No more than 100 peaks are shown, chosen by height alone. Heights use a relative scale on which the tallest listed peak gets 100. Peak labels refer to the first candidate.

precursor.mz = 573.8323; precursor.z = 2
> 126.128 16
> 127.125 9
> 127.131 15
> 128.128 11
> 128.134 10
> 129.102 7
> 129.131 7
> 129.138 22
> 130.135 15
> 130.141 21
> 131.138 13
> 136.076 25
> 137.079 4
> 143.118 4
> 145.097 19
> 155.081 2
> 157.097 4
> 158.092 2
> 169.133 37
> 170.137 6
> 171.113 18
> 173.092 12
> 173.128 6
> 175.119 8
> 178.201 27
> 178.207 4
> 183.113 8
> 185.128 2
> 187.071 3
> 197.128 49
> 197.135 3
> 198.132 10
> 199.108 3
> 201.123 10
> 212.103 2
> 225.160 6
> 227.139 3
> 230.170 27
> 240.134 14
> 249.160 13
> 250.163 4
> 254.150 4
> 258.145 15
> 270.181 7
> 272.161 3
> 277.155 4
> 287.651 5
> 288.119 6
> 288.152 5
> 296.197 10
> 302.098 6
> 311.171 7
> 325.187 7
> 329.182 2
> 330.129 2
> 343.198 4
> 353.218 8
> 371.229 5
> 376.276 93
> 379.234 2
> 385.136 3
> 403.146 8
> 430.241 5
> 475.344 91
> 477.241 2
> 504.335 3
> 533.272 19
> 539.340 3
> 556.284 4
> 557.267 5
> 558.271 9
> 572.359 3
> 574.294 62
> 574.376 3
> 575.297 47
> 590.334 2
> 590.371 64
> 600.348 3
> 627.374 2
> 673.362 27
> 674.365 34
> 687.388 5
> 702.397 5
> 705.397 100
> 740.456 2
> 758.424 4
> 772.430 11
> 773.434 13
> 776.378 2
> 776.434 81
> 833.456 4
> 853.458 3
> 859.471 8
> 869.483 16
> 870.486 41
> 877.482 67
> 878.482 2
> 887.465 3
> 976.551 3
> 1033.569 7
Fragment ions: {"376.276": "y_1", "475.344": "y_2", "590.371": "y_3", "705.397": "y_4", "776.434": "y_5", "877.482": "y_6", "976.551": "y_7", "1033.569": "y_8", "171.113": "b_2", "270.181": "b_3", "371.229": "b_4", "572.359": "y_3-H2O", "687.388": "y_4-H2O", "758.424": "y_5-H2O", "859.471": "y_6-H2O", "430.241": "y_6-H2O^2", "353.218": "b_4-H2O", "143.118": "a_2", "129.102": "internal GV-CO", "145.097": "internal TA-CO", "155.081": "internal TA-H2O", "157.097": "internal GV", "173.092": "internal TA", "173.128": "internal VT-CO", "183.113": "internal VT-H2O", "187.071": "internal AD", "201.123": "internal VT", "240.134": "internal GVT-H2O", "254.150": "internal VTA-H2O", "258.145": "internal GVT", "272.161": "internal VTA", "288.119": "internal TAD", "302.098": "internal ADD", "329.182": "internal GVTA", "330.129": "internal DDV", "403.146": "internal TADD", "230.170": "intact tag", "126.128": "reporter ion", "127.125": "reporter ion", "127.131": "reporter ion", "128.128": "reporter ion", "128.134": "reporter ion", "129.131": "reporter ion", "129.138": "reporter ion", "130.135": "reporter ion", "130.141": "reporter ion", "131.138": "reporter ion", "878.482": "y_6+i"}
Match: LGVTADDVK[TMT6plex]
Conf.: 0.99
Molecular formula: C47[13C]4H88N11[15N]O17 | Explained intensity: 60% | Protein's organism: Mus musculus | Observed mass: 1145.650 Da | Order not fixed by the main ion series: none

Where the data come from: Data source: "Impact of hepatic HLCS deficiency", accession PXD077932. Organism(s): Mus musculus. Recorded for this sample: run type: fraction series; material: liver; genotype: Hlcs floxed; time: 24 h fasted; tmt mix: eGFP-injected control and iCre-injected Hlcs liver knockout; fraction: 23. Protease for the digest: trypsin. Acquisition details: instrument Orbitrap Fusion Lumos, fragmentation HCD.